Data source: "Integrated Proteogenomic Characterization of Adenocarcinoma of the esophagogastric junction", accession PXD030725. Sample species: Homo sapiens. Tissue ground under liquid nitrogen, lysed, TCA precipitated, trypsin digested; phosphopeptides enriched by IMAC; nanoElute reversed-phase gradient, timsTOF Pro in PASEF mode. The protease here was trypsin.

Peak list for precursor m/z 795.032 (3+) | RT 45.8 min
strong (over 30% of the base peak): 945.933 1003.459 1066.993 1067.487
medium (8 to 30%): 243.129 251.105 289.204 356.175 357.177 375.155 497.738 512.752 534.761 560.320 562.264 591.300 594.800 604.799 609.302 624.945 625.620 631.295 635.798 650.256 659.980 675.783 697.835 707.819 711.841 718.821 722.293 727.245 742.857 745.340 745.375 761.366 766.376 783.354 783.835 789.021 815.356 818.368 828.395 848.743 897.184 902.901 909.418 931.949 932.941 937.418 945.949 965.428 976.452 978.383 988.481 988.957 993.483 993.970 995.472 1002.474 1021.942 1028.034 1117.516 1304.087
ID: NLLDNHTEGSSEHLGQASIETM (fairly high)
Modified residues: none
Formula: C97H155N29O39S
Taxon: Homo sapiens
Measured neutral mass: 2382.074 Da
Termini: one end was not made by the enzyme
Order taken from the database: N1-L3, D4-G9, S10-S18
Annotated peaks:
y2 251.105
b9++ 497.738
y10-H2O++ 534.761
precursor-H2O+++ 789.021
y8-H2O 818.368
b18-NH3++ 937.418
b18++ 945.933
b9-H2O 976.452
b19-H2O++ 993.483
b19-NH3++ 993.970
b19++ 1002.474
y19++ 1021.942
b20++ 1066.993
b20++ iso1 1067.487
b21++ 1117.516